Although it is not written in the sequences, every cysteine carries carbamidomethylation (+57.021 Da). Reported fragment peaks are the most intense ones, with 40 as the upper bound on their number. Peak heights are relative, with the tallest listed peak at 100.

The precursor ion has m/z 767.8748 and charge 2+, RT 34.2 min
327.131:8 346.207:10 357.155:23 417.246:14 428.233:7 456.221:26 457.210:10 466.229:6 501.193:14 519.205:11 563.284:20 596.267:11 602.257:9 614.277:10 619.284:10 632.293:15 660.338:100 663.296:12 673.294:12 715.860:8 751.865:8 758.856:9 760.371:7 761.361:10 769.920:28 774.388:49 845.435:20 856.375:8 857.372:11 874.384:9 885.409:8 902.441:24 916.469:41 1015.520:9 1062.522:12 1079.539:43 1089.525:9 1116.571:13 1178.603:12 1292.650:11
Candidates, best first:
  NQNVYAAEEVAAAGK | 0.99
Calculated mass: 1533.7423 Da
Error: -4.7 ppm
Intensity explained: 45%
Bonds covered: 8 of 14
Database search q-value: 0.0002
Observed mass: 1533.735 Da
Ion assignments: 774.39 y8 | 1079.54 y11 | 916.47 y10 | 456.22 b4 | 357.16 b3 | 845.44 y9 | 417.25 y5 | 1178.60 y12 | 1062.52 y11-NH3 | 673.29 b6-NH3 | 1292.65 y13 | 761.36 b7 | 346.21 y4 | 619.28 b5 | 602.26 b5-NH3

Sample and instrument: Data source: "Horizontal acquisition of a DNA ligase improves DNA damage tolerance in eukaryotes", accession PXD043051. Species sampled: Adineta vaga. Recorded for this sample: material: whole animal soluble protein extract. Proteins were digested with trypsin. Analysis was carried out on timsTOF Pro.